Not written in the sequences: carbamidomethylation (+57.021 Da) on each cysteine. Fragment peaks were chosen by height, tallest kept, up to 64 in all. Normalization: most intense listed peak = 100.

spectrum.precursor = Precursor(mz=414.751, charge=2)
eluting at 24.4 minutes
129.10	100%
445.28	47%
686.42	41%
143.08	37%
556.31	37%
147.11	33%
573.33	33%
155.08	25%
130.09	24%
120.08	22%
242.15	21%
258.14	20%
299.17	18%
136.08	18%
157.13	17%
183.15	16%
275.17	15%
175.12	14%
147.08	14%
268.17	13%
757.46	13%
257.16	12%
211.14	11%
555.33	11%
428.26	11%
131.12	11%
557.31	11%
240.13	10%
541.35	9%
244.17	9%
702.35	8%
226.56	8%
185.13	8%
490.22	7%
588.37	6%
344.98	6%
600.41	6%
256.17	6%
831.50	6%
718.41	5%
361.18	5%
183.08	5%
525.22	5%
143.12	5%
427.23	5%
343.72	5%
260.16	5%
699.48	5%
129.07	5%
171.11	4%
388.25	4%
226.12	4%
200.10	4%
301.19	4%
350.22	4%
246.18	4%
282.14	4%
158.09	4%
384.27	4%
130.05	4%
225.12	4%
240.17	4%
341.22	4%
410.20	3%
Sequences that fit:
1. AALQGLQK (confident, 99%)
Molecular formula: C36H65N11O11; Monoisotopic mass: 827.4865 Da; Cleavages seen: 7 of 7; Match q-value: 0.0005; Source protein: Uncharacterized protein involved in exopolysaccharide biosynthesis (Ferpe_0101, H9U9S0); Residues: 359-366; Taxon: Fervidobacterium pennivorans; Neutral mass: 827.487 Da
What each peak is:
129.10	100% "y1-H2O"
445.28	47% "y4"
686.42	41% "y6"
143.08	37% "b2"
556.31	37% "y5-NH3"
147.11	33% "y1"
573.33	33% "y5"
155.08	25% "none"
130.09	24% "y1-NH3"
120.08	22% "none"
242.15	21% "none"
258.14	20% "y2-NH3"
299.17	18% "int LQG"
136.08	18% "none"
157.13	17% "none"
183.15	16% "none"
275.17	15% "y2"
175.12	14% "none"
147.08	14% "none"
268.17	13% "none"
757.46	13% "y7"
257.16	12% "y2-H2O"
211.14	11% "none"
555.33	11% "none"
428.26	11% "none"
131.12	11% "none"
557.31	11% "none"
240.13	10% "none"
541.35	9% "none"
244.17	9% "none"
702.35	8% "none"
226.56	8% "none"
185.13	8% "none"
490.22	7% "none"
588.37	6% "none"
344.98	6% "none"
600.41	6% "none"
256.17	6% "b3"
831.50	6% "none"
718.41	5% "none"
361.18	5% "none"
183.08	5% "none"
525.22	5% "none"
143.12	5% "none"
427.23	5% "int QGLQ"
343.72	5% "y6++"
260.16	5% "none"
699.48	5% "none"
129.07	5% "none"
171.11	4% "none"
388.25	4% "y3"
226.12	4% "none"
200.10	4% "none"
301.19	4% "none"
350.22	4% "none"
246.18	4% "none"
282.14	4% "none"
158.09	4% "none"
384.27	4% "none"
130.05	4% "none"
225.12	4% "none"
240.17	4% "none"
341.22	4% "none"
410.20	3% "none"

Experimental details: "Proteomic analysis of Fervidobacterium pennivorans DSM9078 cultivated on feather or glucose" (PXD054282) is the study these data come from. Material from Fervidobacterium pennivorans DSM 9078 was analysed. Recorded for this sample: strain: DSM 9078; genome: CP003260. Protease for the digest: trypsin. Acquired on Orbitrap Exploris 480.